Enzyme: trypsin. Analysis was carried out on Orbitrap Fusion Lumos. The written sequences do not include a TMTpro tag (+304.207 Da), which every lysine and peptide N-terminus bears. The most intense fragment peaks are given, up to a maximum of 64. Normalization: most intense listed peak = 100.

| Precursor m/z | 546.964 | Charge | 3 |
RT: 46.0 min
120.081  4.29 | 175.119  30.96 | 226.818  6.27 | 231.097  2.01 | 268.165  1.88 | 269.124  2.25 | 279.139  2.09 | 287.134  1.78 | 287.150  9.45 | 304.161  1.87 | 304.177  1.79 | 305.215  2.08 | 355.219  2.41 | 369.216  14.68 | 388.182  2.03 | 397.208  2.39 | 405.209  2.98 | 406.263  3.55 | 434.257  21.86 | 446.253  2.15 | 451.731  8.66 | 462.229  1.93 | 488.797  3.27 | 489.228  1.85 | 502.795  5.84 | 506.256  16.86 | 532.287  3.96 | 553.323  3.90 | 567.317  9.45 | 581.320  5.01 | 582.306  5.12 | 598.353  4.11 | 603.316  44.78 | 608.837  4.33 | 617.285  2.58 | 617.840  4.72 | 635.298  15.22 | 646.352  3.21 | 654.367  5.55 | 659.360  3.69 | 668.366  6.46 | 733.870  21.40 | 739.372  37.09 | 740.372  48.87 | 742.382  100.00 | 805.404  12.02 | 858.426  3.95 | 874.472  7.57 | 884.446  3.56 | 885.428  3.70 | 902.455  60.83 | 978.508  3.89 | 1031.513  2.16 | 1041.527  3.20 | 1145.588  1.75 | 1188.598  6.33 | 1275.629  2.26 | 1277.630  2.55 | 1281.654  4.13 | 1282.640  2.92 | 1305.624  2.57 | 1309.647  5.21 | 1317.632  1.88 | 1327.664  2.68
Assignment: EFRPGIETTER, 0.99
Mods: only the fixed ones
Chemical formula: C65[13C]7H116N18[15N]2O23
Intensity explained: 52%
Precursor neutral mass: 1637.870 Da
Order not fixed by the main ion series: none
Peak identities: y1 (175.12), y2 (304.16), y3 (405.21), y4 (506.26), y5 (635.30), y7 (805.40), y8 (902.46), y8^2 (451.73), y10^2 (603.32), b1 (434.26), b2 (581.32), b3^2 (369.22), b5^2 (446.25), b6^2 (502.80), b7^2 (567.32), b8^2 (617.84), b9^2 (668.37), y2-NH3 (287.13), y3-NH3 (388.18), y4-NH3 (489.23), y5-H2O (617.29), y8-H2O (884.45), y8-NH3 (885.43), y9-NH3 (1041.53), y10-NH3 (1188.60), b5-NH3 (874.47), b8-H2O^2 (608.84), b9-H2O^2 (659.36), a1 (406.26), ET internal (231.10), PGI internal (268.17), FR internal (304.18), PGIE internal (397.21), imm F (120.08), whole tag (305.22)